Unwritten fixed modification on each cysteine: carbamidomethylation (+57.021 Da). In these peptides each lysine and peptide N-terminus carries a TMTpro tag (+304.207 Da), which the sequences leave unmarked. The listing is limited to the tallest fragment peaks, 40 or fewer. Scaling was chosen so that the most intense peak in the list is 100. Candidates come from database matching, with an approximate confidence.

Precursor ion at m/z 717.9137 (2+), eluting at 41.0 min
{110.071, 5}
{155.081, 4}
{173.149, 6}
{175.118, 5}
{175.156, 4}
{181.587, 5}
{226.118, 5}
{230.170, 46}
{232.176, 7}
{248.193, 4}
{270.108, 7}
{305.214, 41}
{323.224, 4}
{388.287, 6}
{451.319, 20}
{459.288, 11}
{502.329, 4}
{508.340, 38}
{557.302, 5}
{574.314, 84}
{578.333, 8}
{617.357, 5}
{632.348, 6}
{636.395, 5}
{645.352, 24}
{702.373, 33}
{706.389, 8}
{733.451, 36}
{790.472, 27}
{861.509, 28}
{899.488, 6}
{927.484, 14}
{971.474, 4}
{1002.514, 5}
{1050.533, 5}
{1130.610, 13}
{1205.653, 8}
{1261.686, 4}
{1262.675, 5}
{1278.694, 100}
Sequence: PGDAGPQGK 99%
Calculated monoisotopic mass: 1433.8124 Da | Precursor mass error: +0.3 ppm | Matched intensity: 58% | Bonds covered: 7 of 8 | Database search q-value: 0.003 | From protein: Collagen alpha-1(II) chain (Col2a1, P28481) | Position in protein: 566-574 | Taxon: Mus musculus | Observed mass: 1433.813 Da
Fragment assignments:
{110.071, 5} = ?
{155.081, 4} = internal GP
{173.149, 6} = ?
{175.118, 5} = ?
{175.156, 4} = ?
{181.587, 5} = ?
{226.118, 5} = internal PQ
{230.170, 46} = ?
{232.176, 7} = ?
{248.193, 4} = ?
{270.108, 7} = ?
{305.214, 41} = whole tag
{323.224, 4} = ?
{388.287, 6} = ?
{451.319, 20} = y1
{459.288, 11} = b2
{502.329, 4} = ?
{508.340, 38} = y2
{557.302, 5} = ?
{574.314, 84} = b3
{578.333, 8} = ?
{617.357, 5} = a4
{632.348, 6} = ?
{636.395, 5} = y3
{645.352, 24} = b4
{702.373, 33} = b5
{706.389, 8} = ?
{733.451, 36} = y4
{790.472, 27} = y5
{861.509, 28} = y6
{899.488, 6} = a7
{927.484, 14} = b7
{971.474, 4} = ?
{1002.514, 5} = ?
{1050.533, 5} = ?
{1130.610, 13} = ?
{1205.653, 8} = ?
{1261.686, 4} = ?
{1262.675, 5} = ?
{1278.694, 100} = ?

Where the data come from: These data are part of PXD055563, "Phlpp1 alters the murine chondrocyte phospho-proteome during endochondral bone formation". Taxonomy: Mus musculus. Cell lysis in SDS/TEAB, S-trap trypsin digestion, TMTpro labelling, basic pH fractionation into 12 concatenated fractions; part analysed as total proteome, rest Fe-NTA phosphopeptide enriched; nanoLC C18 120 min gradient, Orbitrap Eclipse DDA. Sample details: material: chondrocytes; extract: total protein (unenriched); fraction: 02. Enzyme: trypsin.